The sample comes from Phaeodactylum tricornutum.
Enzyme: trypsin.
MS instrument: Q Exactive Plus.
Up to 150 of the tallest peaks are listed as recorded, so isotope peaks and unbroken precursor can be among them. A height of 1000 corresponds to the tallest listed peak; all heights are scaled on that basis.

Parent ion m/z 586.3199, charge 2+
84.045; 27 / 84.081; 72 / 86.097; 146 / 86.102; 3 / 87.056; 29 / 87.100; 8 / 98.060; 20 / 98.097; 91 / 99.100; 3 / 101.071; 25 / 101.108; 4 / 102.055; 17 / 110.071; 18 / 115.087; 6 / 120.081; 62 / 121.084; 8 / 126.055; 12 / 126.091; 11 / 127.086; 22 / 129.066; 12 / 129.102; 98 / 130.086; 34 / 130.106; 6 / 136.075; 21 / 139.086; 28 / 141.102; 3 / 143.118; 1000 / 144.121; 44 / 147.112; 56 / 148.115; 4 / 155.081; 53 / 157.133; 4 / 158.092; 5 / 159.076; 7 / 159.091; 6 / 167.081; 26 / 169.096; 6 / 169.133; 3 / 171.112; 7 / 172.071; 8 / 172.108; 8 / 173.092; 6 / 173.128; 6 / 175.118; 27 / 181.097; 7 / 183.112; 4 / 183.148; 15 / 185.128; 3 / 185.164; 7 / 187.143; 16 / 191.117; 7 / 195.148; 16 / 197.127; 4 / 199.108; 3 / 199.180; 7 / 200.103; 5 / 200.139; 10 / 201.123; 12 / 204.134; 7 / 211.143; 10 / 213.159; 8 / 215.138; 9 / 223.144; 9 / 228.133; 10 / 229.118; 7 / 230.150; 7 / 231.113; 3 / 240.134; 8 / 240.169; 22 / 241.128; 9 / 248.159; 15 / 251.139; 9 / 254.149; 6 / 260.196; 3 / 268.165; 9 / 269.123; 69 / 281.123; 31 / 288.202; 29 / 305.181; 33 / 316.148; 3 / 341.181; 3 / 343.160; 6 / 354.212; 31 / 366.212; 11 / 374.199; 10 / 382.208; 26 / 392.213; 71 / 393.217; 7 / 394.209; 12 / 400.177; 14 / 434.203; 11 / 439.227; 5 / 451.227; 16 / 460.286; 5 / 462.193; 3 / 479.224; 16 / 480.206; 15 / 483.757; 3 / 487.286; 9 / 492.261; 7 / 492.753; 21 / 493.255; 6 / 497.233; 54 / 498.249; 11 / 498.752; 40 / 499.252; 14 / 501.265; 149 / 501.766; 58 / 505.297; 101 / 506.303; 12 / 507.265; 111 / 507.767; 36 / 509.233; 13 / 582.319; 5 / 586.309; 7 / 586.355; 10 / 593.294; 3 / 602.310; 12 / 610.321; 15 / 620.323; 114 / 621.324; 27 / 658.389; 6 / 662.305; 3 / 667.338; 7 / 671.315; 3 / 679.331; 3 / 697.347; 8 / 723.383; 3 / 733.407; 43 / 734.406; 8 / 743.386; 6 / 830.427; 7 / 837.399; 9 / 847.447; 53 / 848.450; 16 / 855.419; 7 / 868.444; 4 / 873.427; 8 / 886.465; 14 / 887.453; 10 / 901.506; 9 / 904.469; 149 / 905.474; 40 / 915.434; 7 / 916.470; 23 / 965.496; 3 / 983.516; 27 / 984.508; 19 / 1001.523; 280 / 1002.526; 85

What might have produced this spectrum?
1) (cam)-LPGNIDLSGTK 85%

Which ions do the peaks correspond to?
143.12 a1 | 1001.52 y10 | 501.27 y10²⁺ | 904.47 y9 | 86.10 Imm-L/I | 620.32 y6 | 505.30 y5 | 129.10 y1-H2O | 1002.53 y10 isotope | 84.08 Imm-K-NH3 | 392.21 y4 | 269.12 internal PGN | 501.77 y10²⁺ isotope | 147.11 y1 | 497.23 internal PGNID | 847.45 y8 | 155.08 internal PG | 144.12 a1 isotope | 733.41 y7 | 905.47 y9 isotope | 130.09 y1-NH3 | 305.18 y3 | 87.06 Imm-N | 983.52 y10-H2O | 621.32 y6 isotope | 382.21 internal PGNI | 127.09 internal PG-CO | 240.17 a2 | 492.75 y10-NH3²⁺ | 848.45 y8 isotope | 248.16 y2 | 610.32 internal PGNIDL | 886.47 y9-H2O | 201.12 internal LS | 506.30 y5 isotope | 602.31 y6-H2O | 374.20 y4-H2O | 200.14 internal NI-CO | 228.13 internal NI | 268.17 b2 | 487.29 y5-H2O | 87.10 Imm-L/I isotope | 734.41 y7 isotope | 172.07 internal GN | 830.43 y8-NH3 | 229.12 internal ID | 492.26 y10-H2O²⁺ | 159.08 internal GT | 230.15 y2-H2O | 171.11 b1 | 393.22 y4 isotope | 667.34 b6 | 493.26 y10-NH3²⁺ isotope | 343.16 internal NID | 173.13 internal LS-CO | 130.11 y1-H2O isotope | 439.23 b4 | 101.11 Imm-K | 183.11 internal LS-H2O | 148.12 y1 isotope | 316.15 internal DLS